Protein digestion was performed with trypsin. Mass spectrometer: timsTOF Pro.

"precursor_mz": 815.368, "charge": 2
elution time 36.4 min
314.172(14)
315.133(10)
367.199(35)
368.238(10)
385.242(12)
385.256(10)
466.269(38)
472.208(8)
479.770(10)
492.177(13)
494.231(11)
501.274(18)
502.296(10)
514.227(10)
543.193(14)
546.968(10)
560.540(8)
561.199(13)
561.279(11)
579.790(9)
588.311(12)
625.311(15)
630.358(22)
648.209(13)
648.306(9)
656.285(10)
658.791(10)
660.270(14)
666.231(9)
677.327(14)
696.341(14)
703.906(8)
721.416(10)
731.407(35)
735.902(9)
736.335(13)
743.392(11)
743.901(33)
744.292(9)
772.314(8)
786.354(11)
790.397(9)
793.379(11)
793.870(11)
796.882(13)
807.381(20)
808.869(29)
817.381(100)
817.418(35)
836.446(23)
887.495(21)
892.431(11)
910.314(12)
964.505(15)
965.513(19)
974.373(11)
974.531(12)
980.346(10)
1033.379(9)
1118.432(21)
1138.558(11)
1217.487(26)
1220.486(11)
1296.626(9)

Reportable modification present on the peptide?
Affirmative: oxidation on M1 and propionamide on C6.

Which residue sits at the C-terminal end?
Lysine (K).

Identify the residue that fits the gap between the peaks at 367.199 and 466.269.
The step is 99.070; valine (V) has residue mass 99.068 and matches it.

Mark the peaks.
- 367.20: y3+ +GYK
- 466.27: y4+ +V
- 721.42: y7+ +AAI
- 836.45: y8+ +D
- 964.51: y9+ +Q
- 1138.56: y10+ +C(+71.04)
- 1296.63: y12+ +GT
- 492.18: b5+
- 666.23: b6+ +C(+71.04)
- 980.35: b9+ +QDA
- 561.28: y10-NH3++
- 648.21: b6-H2O+
- 1033.38: b10-H2O+
- 315.13: internal-QDA

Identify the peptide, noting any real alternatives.
M(+15.99)ADGTC(+71.04)QDAAIVGYK, 99%

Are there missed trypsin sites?
None.